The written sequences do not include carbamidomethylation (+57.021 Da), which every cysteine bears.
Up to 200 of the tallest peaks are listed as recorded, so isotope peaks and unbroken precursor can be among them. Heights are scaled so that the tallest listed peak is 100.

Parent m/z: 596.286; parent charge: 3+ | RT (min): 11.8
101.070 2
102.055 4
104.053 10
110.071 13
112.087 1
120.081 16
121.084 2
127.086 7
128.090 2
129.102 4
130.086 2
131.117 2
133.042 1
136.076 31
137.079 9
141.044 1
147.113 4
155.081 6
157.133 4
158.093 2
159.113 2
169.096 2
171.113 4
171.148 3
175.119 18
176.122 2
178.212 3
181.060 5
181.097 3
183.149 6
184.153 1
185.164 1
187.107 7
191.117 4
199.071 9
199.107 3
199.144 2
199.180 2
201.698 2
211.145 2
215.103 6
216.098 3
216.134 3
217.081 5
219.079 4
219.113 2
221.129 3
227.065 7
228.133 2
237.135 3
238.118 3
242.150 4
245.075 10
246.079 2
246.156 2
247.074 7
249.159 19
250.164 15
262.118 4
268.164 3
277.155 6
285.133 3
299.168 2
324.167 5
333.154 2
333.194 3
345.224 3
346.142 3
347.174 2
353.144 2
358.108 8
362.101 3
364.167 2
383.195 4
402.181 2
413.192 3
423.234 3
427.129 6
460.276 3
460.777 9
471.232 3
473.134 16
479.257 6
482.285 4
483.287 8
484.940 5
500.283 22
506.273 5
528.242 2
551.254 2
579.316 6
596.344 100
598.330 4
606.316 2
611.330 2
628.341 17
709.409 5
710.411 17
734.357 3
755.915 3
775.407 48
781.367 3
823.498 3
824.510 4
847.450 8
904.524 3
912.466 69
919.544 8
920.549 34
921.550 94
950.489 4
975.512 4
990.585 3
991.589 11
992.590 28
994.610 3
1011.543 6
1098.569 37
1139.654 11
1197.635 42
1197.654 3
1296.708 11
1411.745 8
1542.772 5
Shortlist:
#1 EDMDVVSVHFQPLDR (0.99)
Bonds covered: 11 of 14 | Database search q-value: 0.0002 | Order not shown by the fragments: E1-D2, P12-D14
Fragment assignments: 101.070 imm. Q; 102.055 a(1); 104.053 imm. M; 110.071 imm. H; 112.087 imm. R-NH3; 120.081 imm. F; 121.084 imm. F isotope; 158.093 y(1)-NH3; 159.113 internal VS-CO; 169.096 internal VS-H2O; 171.148 internal VV-CO; 175.119 y(1); 176.122 y(1) isotope; 183.149 internal PL-CO; 184.153 internal PL-CO isotope; 187.107 internal VS; 199.144 internal VV; 211.145 internal PL; 215.103 internal DV; 217.081 a(2); 219.079 internal DM-CO; 227.065 b(2)-H2O; 237.135 internal VH; 245.075 b(2); 246.079 b(2) isotope; 247.074 internal DM; 285.133 internal HF; 324.167 internal SVH; 346.142 internal MDV; 358.108 b(3)-H2O; 362.101 internal DMD; 413.192 internal HFQ; 423.234 internal VSVH; 471.232 internal SVHF; 473.134 b(4)-H2O; 500.283 y(4); 506.273 y(8)++; 628.341 y(5); 775.407 y(6); 912.466 y(7); 1011.543 y(8); 1098.569 y(9); 1197.635 y(10); 1296.708 y(11); 1411.745 y(12); 1542.772 y(13)

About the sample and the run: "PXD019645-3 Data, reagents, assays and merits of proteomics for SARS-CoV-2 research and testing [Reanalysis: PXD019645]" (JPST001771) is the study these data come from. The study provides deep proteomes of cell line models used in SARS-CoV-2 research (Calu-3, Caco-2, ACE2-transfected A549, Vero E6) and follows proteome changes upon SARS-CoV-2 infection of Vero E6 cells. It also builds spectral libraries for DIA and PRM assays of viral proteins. Sample details: material: cells. Proteins were subjected to digestion with trypsin. For these measurements the instrument was Orbitrap Fusion Lumos.